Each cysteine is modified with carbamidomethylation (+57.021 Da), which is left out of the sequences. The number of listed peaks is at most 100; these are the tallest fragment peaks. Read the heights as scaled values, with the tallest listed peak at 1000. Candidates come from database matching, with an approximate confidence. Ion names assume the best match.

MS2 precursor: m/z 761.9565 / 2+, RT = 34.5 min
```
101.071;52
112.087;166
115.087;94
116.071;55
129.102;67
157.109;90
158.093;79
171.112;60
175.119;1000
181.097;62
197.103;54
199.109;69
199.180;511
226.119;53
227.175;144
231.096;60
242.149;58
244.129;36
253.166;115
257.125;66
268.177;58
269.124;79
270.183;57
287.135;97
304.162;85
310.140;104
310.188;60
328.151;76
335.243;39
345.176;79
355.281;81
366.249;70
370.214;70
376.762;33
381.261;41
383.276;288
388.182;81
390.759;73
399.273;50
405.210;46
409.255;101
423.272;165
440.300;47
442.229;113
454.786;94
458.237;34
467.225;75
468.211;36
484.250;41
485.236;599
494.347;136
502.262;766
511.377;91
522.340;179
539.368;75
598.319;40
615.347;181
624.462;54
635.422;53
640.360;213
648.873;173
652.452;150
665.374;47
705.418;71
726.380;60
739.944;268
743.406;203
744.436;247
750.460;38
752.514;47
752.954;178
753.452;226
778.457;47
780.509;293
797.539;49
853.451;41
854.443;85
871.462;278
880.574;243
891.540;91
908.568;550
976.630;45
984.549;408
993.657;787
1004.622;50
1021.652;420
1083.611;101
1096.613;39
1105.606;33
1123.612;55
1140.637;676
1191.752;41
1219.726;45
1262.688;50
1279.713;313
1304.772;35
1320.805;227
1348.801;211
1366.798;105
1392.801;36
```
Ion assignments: 175.12: y1, 304.16: y2, 405.21: y3, 502.26: y4, 615.35: y5, 743.41: y6, 871.46: y7, 984.55: y8, 1083.61: y9, 1140.64: y10, 648.87: y11^2, 705.42: y12^2, 227.18: b2, 383.28: b3, 440.30: b4, 539.37: b5, 652.45: b6, 780.51: b7, 390.76: b7^2, 908.57: b8, 454.79: b8^2, 1021.65: b9, 1348.80: b12, 157.11: y1-H2O, 158.09: y1-NH3, 287.14: y2-NH3, 388.18: y3-NH3, 484.25: y4-H2O, 485.24: y4-NH3, 598.32: y5-NH3, 726.38: y6-NH3, 853.45: y7-H2O, 854.44: y7-NH3, 1123.61: y10-NH3, 1279.71: y11-NH3, 640.36: y11-NH3^2, 1392.80: y12-NH3, 366.25: b3-NH3, 423.27: b4-NH3, 522.34: b5-NH3, 635.42: b6-NH3, 891.54: b8-NH3, 1004.62: b9-NH3, 199.18: a2, 355.28: a3, 752.51: a7, 880.57: a8, 993.66: a9, 1320.81: a12, 752.95: parent-H2O^2, 171.11: internal-PT-CO, 181.10: internal-PT-H2O, 199.11: internal-PT, 231.10: internal-TE, 242.15: internal-LQ, 257.13: internal-QQ, 270.18: internal-GVL, 310.14: internal-PTE-H2O, 328.15: internal-PTE, 101.07: imm(Q), 112.09: imm(R-NH3), 753.45: parent-H2O^2+i
Interpretation: LIRGVLQQIPTER - 0.99
Formula: C67H119N21O19
Monoisotopic mass: 1521.8991 Da
Matched intensity: 81%
Backbone bonds with an ion: 12 of 12
Measured neutral mass: 1521.898 Da
Order taken from the database: none

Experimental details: Fragmentation: HCD. Sample: chemically synthesised peptides.